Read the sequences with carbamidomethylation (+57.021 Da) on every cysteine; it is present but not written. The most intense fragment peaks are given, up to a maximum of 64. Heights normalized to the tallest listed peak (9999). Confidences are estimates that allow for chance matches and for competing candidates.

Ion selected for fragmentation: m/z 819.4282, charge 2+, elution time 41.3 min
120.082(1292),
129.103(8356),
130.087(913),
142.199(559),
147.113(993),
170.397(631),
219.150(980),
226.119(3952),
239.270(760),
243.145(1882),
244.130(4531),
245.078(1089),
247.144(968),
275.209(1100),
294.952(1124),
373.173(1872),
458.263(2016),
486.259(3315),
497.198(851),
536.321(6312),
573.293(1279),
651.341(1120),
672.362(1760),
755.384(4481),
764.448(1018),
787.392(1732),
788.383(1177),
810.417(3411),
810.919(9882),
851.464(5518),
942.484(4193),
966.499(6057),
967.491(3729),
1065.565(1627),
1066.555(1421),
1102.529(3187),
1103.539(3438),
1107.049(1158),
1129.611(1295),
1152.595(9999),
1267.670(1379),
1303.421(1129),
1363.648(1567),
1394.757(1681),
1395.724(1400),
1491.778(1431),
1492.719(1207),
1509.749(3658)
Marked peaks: y1+ +K 147.113, y2+ +K 275.209, y4+ +FN 536.321, y5+ +D 651.341, y7+ +SL 851.464, y8+ +D 966.499, y9+ +V 1065.565, y10+ +S 1152.595, y13+ +DEI 1509.749, y13++ 755.384, b2+ +KD 244.130, b3+ +E 373.173, b4+ +I 486.259, b5+ +S 573.293, b6+ +V 672.362, b7+ +D 787.392, b10+ +SLD 1102.529, b12+ +FN 1363.648, y1-H2O+ 129.103, y1-NH3+ 130.087, y13-NH3+ 1492.719, b2-H2O+ 226.119, a4+ 458.263, precursor-H2O++ 810.417, precursor-NH3++ 810.919, int(NK) 243.145, int(DE) 245.078, imm(F) 120.082, b10+ isotope 1103.539
Peptide candidates:
  KDEISVDSLDFNKK (prob. 99%)
PTMs: none; Elemental formula: C71H116N18O26; Monoisotopic mass: 1636.8308 Da; Bonds covered: 11 of 13; Measured neutral mass: 1636.842 Da; Residues whose order the peaks leave open: S8-L9, F11-N12

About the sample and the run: The sample derives from Homo sapiens. Cleavage enzyme: trypsin. Dissociation method: HCD.